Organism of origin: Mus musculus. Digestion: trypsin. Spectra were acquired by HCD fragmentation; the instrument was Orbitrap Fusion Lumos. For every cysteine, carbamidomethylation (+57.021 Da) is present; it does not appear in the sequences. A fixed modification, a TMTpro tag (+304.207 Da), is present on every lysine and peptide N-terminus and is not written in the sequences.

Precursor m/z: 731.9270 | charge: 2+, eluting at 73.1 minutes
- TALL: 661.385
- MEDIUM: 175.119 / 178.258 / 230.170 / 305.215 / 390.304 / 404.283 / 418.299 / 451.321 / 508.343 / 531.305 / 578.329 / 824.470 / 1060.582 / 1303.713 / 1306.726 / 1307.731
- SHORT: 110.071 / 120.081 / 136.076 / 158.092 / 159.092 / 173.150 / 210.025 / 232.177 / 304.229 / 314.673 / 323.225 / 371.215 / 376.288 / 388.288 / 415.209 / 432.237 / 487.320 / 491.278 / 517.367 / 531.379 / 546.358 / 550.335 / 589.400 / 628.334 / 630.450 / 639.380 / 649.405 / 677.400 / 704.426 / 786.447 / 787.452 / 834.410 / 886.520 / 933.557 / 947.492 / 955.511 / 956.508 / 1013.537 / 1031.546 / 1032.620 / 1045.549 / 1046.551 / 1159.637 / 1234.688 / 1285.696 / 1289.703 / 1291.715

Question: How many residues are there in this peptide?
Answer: 7 amino acid residues.

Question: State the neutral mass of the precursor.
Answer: 1461.839 Da, calculated as (m/z − 1.00728) × 2.

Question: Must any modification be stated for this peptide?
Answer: Negative.

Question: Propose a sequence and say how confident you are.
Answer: LCVFMGK (very strong, 99%)

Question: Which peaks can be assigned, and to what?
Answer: immonium F = 120.08, cleaved tag = 305.22, a1 = 390.30, b1 = 418.30, y1 = 451.32, y2 = 508.34, a2 = 550.34, b2 = 578.33, y3 = 639.38, a3 = 649.41, b3 = 677.40, y4 = 786.45, b4 = 824.47, b5 = 955.51, y6 = 1045.55
Further peaks fit a co-eluting peptide: VLISTDVWAR (2+), giving y1 = 175.12, y3 = 432.24, b2 = 517.37, y4 = 531.31, b3 = 630.45, y7 = 834.41, b6 = 933.56, y8 = 947.49, y9 = 1060.58